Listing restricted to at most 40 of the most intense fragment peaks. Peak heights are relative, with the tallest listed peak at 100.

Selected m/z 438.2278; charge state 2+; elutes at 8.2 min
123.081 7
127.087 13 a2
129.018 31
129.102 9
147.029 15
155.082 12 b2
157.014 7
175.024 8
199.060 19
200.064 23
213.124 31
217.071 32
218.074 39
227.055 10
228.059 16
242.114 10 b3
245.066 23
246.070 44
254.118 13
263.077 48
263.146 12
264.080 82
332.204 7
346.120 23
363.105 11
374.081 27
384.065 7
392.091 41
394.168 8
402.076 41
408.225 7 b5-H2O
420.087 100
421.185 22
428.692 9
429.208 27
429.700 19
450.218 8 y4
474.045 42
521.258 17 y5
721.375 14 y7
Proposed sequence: GPSLATDKS
Conf.: 0.90
Other candidates: -
Theoretical neutral mass: 874.4396 Da
Error: +1.6 ppm
Matched intensity: 9%
Species: Homo sapiens
Measured neutral mass: 874.441 Da
Order not fixed by the main ion series: G1-P2, T6-S9

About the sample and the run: Sampled organism(s): Homo sapiens. No protease was added before measurement. Fragmented using HCD.